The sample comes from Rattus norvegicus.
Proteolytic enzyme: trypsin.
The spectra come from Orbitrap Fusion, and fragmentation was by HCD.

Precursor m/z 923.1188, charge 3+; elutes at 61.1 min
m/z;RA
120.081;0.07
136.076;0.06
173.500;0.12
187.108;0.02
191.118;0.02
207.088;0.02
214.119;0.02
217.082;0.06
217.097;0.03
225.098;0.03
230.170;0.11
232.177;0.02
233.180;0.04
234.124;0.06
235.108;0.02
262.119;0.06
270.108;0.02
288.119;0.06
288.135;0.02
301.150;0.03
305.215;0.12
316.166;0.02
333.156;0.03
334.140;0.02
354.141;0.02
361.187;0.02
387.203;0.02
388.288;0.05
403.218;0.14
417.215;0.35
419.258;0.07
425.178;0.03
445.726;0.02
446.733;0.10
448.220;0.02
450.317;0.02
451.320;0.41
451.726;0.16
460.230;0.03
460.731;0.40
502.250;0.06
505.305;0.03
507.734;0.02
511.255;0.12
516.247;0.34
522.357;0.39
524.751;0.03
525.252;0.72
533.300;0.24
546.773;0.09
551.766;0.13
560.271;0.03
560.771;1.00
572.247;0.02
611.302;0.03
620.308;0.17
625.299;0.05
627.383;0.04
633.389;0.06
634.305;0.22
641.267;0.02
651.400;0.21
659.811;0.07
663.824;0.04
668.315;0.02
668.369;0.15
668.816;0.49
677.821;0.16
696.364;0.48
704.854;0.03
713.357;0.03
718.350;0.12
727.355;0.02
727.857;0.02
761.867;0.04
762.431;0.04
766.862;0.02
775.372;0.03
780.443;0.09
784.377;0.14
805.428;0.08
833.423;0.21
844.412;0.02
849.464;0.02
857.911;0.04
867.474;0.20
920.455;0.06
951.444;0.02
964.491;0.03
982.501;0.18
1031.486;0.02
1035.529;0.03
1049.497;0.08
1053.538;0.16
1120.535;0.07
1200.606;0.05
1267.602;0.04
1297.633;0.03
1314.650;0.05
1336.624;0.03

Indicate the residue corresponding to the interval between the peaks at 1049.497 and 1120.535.
That is a gap of 71.038, so it matches alanine (A) (residue mass 71.037).

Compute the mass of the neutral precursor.
Taking the proton mass 1.00728 off the m/z and then multiplying by 3 gives 2766.335 Da.

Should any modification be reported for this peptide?
Yes (a TMTpro tag on the N-terminus and a TMTpro tag on K19).

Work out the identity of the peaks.
y1: 451.320
y2: 522.357
y3: 651.400
y4: 780.443
y5: 867.474
y6: 982.501
y7: 1053.538
y8: 1200.606
y9: 1314.650
b1: 419.258
b2: 533.300
b3: 696.364
b4: 833.423
b4(2+): 417.215
b5: 920.455
b5(2+): 460.731
b6: 1049.497
b6(2+): 525.252
b7: 1120.535
b7(2+): 560.771
b8: 1267.602
b8(2+): 634.305
b9(2+): 677.821
b10(2+): 727.355
b11(2+): 784.377
b12(2+): 857.911
y3-H2O: 633.389
y4-H2O: 762.431
y5-H2O: 849.464
y6-H2O: 964.491
y7-H2O: 1035.529
y9-NH3: 1297.633
b5-H2O(2+): 451.726
b6-H2O: 1031.486
b6-H2O(2+): 516.247
b7-H2O(2+): 551.766
b8-H2O(2+): 625.299
b9-H2O: 1336.624
b9-H2O(2+): 668.816
b10-H2O(2+): 718.350
b11-H2O(2+): 775.372
a2: 505.305
a3: 668.369
a4: 805.428
SV internal: 187.108
HS-H2O internal: 207.088
VN internal: 214.119
SE internal: 217.082
FS-H2O internal: 217.097
HS internal: 225.098
NF-CO internal: 234.124
FS internal: 235.108
NF internal: 262.119
SEA-H2O internal: 270.108
SEA internal: 288.119
SVN internal: 301.150
NFA internal: 333.156
FAD internal: 334.140
HSE internal: 354.141
VNF internal: 361.187
HSEA internal: 425.178
FSVN internal: 448.220
imm(F): 120.081
imm(Y): 136.076
whole tag: 305.215
b10(2+) 13C: 727.857

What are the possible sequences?
(+304.21)-NNYHSEAFSVNFADSEEAK(+304.21) - very high

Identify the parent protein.
Alpha-1-antiproteinase (Serpina1, P17475), residues 154 to 172; the same sequence is also encoded elsewhere (other genes: 1).

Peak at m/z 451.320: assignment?
The peak at m/z 451.320 is assigned to y1, which represents the last residue (K), charge 1+.